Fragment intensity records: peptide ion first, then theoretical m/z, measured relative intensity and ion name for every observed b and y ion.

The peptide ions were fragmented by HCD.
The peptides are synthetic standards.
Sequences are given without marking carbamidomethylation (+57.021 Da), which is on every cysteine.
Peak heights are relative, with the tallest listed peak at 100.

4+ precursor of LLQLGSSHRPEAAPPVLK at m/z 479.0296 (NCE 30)
147.113	31	y1
227.175	39	b2
260.197	21	y2
277.189	12	y5++
355.234	12	b3
405.572	5	y11+++
434.582	4	y12+++
454.249	5	b13+++
456.318	10	y4
461.274	7	y9++
463.593	5	y13+++
482.600	27	y14+++
520.295	48	y15+++
539.324	8	y10++
551.974	7	b16+++
553.371	21	y5
562.981	65	y16+++
589.669	10	b17+++
600.676	100	y17+++
607.854	13	y11++
651.370	17	y12++
680.870	23	b13++
694.886	13	y13++
723.397	95	y14++
779.939	63	y15++
827.457	7	b16++
921.540	3	y9

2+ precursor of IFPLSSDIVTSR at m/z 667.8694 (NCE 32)
175.119	2	y1
261.160	14	b2
262.151	2	y2
358.213	4	b3
363.199	6	y3
432.725	1	y8++
462.267	10	y4
489.267	1	y9++
537.793	100	y10++
558.329	1	b5
575.351	16	y5
611.327	11	y11++
690.378	10	y6
760.388	1	b7
777.410	21	y7
864.442	95	y8
977.526	28	y9
1074.579	71	y10
1221.647	1	y11

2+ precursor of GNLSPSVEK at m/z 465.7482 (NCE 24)
147.113	4	y1
172.072	49	b2
276.155	4	y2
280.158	4	y5++
285.156	16	b3
323.674	1	y6++
372.188	9	b4
375.224	2	y3
380.216	2	y7++
437.237	1	y8++
462.256	3	y4
559.309	100	y5
646.341	81	y6
759.425	38	y7
784.384	1	b8

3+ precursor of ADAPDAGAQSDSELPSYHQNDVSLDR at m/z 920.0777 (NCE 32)
175.119	28	y1
187.071	30	b2
258.108	17	b3
290.146	7	y2
355.161	10	b4
403.230	5	y3
470.188	10	b5
490.262	20	y4
541.225	8	b6
542.263	23	y9++
589.330	36	y5
598.247	4	b7
623.794	9	y10++
667.310	7	y11++
669.284	4	b8
704.357	9	y6
715.837	84	y12++
772.379	27	y13++
818.400	26	y7
836.900	3	y14++
880.416	21	y15++
937.929	12	y16++
946.459	38	y8
981.445	34	y17++
1027.938	3	b20++
1045.475	11	y18++
1080.993	11	y19++
1083.518	40	y9
1109.504	26	y20++
1145.023	17	y21++
1202.536	10	y22++
1246.581	8	y10
1251.062	10	y23++
1333.613	13	y11
1430.666	100	y12
1543.750	10	y13
1672.792	3	y14
1759.825	4	y15
1961.884	2	y17

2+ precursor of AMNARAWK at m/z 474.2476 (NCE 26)
147.113	27	y1
203.085	19	b2
317.128	5	b3
333.192	7	y2
373.209	23	y6++
404.229	3	y3
438.729	41	y7++
544.266	6	b5
560.330	7	y4
615.303	15	b6
631.367	20	y5
745.410	100	y6
801.382	40	b7
876.451	8	y7

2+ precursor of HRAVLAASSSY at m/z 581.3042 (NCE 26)
182.081	66	y1
269.113	100	y2
294.167	6	b2
324.701	10	b6++
356.145	26	y3
360.219	40	b7++
365.204	3	b3
403.735	60	b8++
443.177	23	y4
447.251	44	b9++
464.273	23	b4
490.767	60	b10++
514.214	16	y5
577.357	34	b5
585.251	11	y6
648.394	47	b6
698.336	11	y7
719.431	79	b7
806.463	52	b8
893.495	68	b9
980.527	30	b10
1024.542	6	y10

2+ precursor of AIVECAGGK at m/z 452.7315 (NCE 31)
147.113	5	y1
185.128	34	b2
204.134	5	y2
261.156	17	y3
284.197	2	b3
332.193	15	y4
360.671	4	y7++
413.239	1	b4
492.223	38	y5
621.266	43	y6
720.334	100	y7
833.419	2	y8

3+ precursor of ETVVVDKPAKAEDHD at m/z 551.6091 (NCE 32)
134.045	3	y1
231.098	17	b2
271.104	16	y2
330.166	6	b3
357.656	2	y6++
386.131	7	y3
429.234	3	b4
441.701	17	y8++
505.749	41	y9++
515.173	4	y4
563.262	39	y10++
586.210	14	y5
612.796	100	y11++
662.331	84	y12++
711.865	30	y13++
714.305	6	y6
762.389	4	y14++
785.342	6	y7
882.395	56	y8
1010.490	4	y9
1125.517	6	y10
1224.585	3	y11

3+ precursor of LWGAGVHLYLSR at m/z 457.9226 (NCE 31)
175.119	12	y1
262.151	6	y2
300.171	13	b2
326.195	2	y5++
375.235	10	y3
394.724	52	y6++
444.259	4	y7++
472.769	17	y8++
508.288	16	y9++
536.799	100	y10++
538.298	45	y4
629.838	28	y11++
651.382	50	y5
721.378	2	b7
788.441	62	y6
887.510	4	y7
944.531	10	y8
1015.568	3	y9
1072.590	7	y10